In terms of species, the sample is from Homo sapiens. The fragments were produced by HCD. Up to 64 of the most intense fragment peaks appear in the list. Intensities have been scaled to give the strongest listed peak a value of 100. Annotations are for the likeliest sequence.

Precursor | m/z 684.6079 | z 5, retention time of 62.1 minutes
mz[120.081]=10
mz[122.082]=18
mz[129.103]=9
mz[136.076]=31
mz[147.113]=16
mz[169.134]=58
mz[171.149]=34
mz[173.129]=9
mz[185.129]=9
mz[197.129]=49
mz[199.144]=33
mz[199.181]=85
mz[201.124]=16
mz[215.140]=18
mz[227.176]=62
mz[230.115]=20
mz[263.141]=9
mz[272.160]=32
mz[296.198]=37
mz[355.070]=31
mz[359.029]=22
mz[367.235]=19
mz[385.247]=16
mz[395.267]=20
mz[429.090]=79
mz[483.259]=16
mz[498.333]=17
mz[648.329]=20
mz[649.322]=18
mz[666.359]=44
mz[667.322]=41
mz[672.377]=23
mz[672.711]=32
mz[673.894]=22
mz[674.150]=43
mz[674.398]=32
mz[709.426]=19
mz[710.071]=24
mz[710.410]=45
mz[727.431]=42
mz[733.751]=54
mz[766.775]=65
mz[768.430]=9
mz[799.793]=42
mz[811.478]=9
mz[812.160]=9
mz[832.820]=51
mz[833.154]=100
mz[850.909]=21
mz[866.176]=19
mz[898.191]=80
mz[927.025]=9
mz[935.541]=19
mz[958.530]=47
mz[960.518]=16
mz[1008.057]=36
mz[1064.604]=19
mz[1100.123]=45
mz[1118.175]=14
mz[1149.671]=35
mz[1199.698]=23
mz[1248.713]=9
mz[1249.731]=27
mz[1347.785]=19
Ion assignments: 147.113 [y1 +K]; 958.530 [y17++]; 1008.057 [y18++ +V]; 672.377 [y18+++]; 1064.604 [y19++ +I]; 710.071 [y19+++]; 1100.123 [y20++ +A]; 733.751 [y20+++]; 1149.671 [y21++ +V]; 766.775 [y21+++]; 799.793 [y22+++ +V]; 1248.713 [y23++ +V]; 832.820 [y23+++]; 898.191 [y25+++ +PV]; 227.176 [b2 +IL]; 385.247 [b4 +SA]; 498.333 [b5 +I]; 727.431 [b7 +TQ]; 129.103 [y1-H2O]; 296.198 [b3-H2O]; 367.235 [b4-H2O]; 709.426 [b7-H2O]; 710.410 [b7-NH3]; 199.181 [a2]; 169.134 [int(PV-CO)]; 171.149 [int(VV-CO)]; 173.129 [int(LS-CO)]; 185.129 [int(AI)]; 197.129 [int(PV)]; 199.144 [int(VV)]; 201.124 [int(LS)]; 215.140 [int(IT)]; 230.115 [int(TQ)]; 272.160 [int(LSA)]; 395.267 [int(PVVV)]; 136.076 [imm(Y)]; 672.711 [y18+++ isotope]; 833.154 [y23+++ isotope]
Peptide candidates:
1. ILSAITQPVVVVAIVGLYRTGKSYLM[Oxidation]NKLAGK 90%
Mods: oxidation on M26
Bond coverage: 12 of 31
Stretches of unproven order: S3-A4, T6-Q7, P8-V9, G16-G31